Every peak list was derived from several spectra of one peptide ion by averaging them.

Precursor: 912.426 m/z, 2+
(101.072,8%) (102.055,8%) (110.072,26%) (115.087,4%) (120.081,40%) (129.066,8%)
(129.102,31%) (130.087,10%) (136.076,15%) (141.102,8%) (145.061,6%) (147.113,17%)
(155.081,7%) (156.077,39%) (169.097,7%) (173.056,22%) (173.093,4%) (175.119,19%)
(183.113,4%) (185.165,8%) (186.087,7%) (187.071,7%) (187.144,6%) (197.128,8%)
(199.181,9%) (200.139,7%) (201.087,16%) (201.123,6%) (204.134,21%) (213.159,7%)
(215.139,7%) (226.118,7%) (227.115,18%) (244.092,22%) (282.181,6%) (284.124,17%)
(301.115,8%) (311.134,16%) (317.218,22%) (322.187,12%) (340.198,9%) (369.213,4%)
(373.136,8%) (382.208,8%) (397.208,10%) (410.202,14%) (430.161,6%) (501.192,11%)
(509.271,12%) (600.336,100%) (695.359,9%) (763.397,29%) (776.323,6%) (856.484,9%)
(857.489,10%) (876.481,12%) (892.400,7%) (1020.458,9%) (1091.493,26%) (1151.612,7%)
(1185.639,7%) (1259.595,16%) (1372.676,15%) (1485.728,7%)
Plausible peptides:
1. (+43.01)-EAEGQDFQLYPGELGK - 99%
PTMs: carbamylation on the N-terminus; Theoretical neutral mass: 1822.8374 Da; Matched intensity: 48%; Bonds covered: 11 of 15; Residues the ladder does not order: Q5-D6, F7-Q8, P11-E13
Marked peaks:
(101.072,8%)[imm Q] (102.055,8%)[imm E] (110.072,26%)[n/a] (115.087,4%)[n/a] (120.081,40%)[imm F] (129.066,8%)[n/a]
(129.102,31%)[y1-H2O+] (130.087,10%)[y1-NH3+] (136.076,15%)[imm Y] (141.102,8%)[n/a] (145.061,6%)[a1+] (147.113,17%)[y1+]
(155.081,7%)[n/a] (156.077,39%)[n/a] (169.097,7%)[n/a] (173.056,22%)[b1+] (173.093,4%)[n/a] (175.119,19%)[n/a]
(183.113,4%)[n/a] (185.165,8%)[n/a] (186.087,7%)[n/a] (187.071,7%)[n/a] (187.144,6%)[n/a] (197.128,8%)[n/a]
(199.181,9%)[n/a] (200.139,7%)[n/a] (201.087,16%)[n/a] (201.123,6%)[n/a] (204.134,21%)[y2+] (213.159,7%)[n/a]
(215.139,7%)[n/a] (226.118,7%)[n/a] (227.115,18%)[n/a] (244.092,22%)[b2+] (282.181,6%)[n/a] (284.124,17%)[int(PGE)]
(301.115,8%)[int(GQD)] (311.134,16%)[n/a] (317.218,22%)[y3+] (322.187,12%)[n/a] (340.198,9%)[n/a] (369.213,4%)[n/a]
(373.136,8%)[b3+] (382.208,8%)[n/a] (397.208,10%)[int(PGEL)] (410.202,14%)[n/a] (430.161,6%)[b4+] (501.192,11%)[n/a]
(509.271,12%)[n/a] (600.336,100%)[y6+] (695.359,9%)[n/a] (763.397,29%)[y7+] (776.323,6%)[n/a] (856.484,9%)[n/a]
(857.489,10%)[n/a] (876.481,12%)[y8+] (892.400,7%)[n/a] (1020.458,9%)[n/a] (1091.493,26%)[n/a] (1151.612,7%)[y10+]
(1185.639,7%)[n/a] (1259.595,16%)[n/a] (1372.676,15%)[n/a] (1485.728,7%)[n/a]

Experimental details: Source organism: Escherichia coli. Fragmentation technique: HCD.